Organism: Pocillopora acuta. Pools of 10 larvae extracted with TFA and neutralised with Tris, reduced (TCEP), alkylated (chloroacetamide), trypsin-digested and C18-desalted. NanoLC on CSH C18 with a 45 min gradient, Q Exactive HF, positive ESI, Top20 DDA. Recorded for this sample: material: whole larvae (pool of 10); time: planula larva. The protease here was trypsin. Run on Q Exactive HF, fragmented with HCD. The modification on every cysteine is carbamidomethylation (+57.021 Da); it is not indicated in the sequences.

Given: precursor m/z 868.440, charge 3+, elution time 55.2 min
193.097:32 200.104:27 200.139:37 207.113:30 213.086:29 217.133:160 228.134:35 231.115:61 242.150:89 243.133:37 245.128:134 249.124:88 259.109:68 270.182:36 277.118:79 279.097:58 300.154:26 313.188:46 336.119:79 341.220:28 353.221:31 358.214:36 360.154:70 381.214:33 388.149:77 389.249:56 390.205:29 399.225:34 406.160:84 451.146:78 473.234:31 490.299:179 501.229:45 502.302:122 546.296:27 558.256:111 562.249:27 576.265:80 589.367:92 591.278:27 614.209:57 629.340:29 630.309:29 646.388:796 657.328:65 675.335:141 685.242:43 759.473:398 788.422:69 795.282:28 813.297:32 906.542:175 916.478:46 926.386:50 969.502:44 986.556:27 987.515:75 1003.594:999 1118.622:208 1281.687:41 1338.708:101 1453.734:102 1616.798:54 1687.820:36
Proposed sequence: EFELGVLQAYDGYDPFLGVTTLR (99%)
Backbone bonds with an ion: 18 of 22 | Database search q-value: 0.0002 | Neutral mass: 2602.298 Da
Identified fragments:
int(QA) 200.104
int(DP) 213.086
int(PF-CO) 217.133
int(LQ) 242.150
int(EL) 243.133
int(PF) 245.128
a2 249.124
b2-H2O 259.109
int(LGV) 270.182
b2 277.118
int(YD) 279.097
int(ELG) 300.154
int(LQA) 313.188
int(YDG) 336.119
int(VLQ) 341.220
int(PFL) 358.214
int(DPF) 360.154
b3-H2O 388.149
y3 389.249
int(FEL) 390.205
int(ELGV) 399.225
b3 406.160
int(DGYD) 451.146
y4 490.299
y9(2+) 502.302
b5-H2O 558.256
b5 576.265
y5 589.367
y6 646.388
b6-H2O 657.328
b6 675.335
y7 759.473
b7 788.422
y8 906.542
b8 916.478
b9-H2O 969.502
b9 987.515
y9 1003.594
y10 1118.622
y11 1281.687
y12 1338.708
y13 1453.734
y14 1616.798
y15 1687.820